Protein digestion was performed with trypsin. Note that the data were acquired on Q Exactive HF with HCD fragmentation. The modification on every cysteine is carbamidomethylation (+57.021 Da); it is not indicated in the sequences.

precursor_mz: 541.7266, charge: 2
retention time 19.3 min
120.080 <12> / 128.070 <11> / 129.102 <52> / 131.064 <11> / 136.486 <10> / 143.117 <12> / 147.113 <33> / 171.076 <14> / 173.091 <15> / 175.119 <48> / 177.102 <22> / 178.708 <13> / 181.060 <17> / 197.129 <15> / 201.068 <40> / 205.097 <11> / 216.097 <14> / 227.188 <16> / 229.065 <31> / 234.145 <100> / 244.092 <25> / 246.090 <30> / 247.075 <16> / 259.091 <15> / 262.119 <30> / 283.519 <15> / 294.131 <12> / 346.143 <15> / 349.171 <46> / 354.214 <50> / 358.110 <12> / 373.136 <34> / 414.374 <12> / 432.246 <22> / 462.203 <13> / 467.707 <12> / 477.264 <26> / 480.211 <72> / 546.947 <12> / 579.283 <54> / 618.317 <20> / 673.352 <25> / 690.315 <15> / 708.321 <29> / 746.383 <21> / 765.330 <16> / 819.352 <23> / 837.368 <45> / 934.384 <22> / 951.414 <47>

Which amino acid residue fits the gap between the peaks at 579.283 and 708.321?
The gap is 129.038, which matches glutamate (E), residue mass 129.043.

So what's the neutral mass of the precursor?
With 1.00728 as the proton mass, (m/z − 1.00728) × 2 = 1081.439 Da.

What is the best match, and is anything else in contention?
MNEEVMDSK
How sure: secure
Lower-ranked matches: none

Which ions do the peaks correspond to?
[(129.102, "y1-H2O+"), (147.113, "y1+"), (216.097, "NE-CO internal"), (229.065, "b2-NH3+"), (234.145, "y2+"), (244.092, "NE internal"), (246.090, "b2+"), (247.075, "MD internal"), (259.091, "EE internal"), (346.143, "VMD internal"), (349.171, "y3+"), (358.110, "b3-NH3+"), (373.136, "NEE internal"), (462.203, "y4-H2O+"), (480.211, "y4+"), (579.283, "y5+"), (690.315, "y6-H2O+"), (708.321, "y6+"), (819.352, "y7-H2O+"), (837.368, "y7+"), (934.384, "y8-NH3+"), (951.414, "y8+")]

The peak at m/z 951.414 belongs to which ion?
The signal at m/z 951.414 corresponds to y8+, namely the last 8 residues (NEEVMDSK), charge 1+.

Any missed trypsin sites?
None.

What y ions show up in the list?
y1, y2, y3, y4, y5, y6, y7 and y8.

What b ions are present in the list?
b2.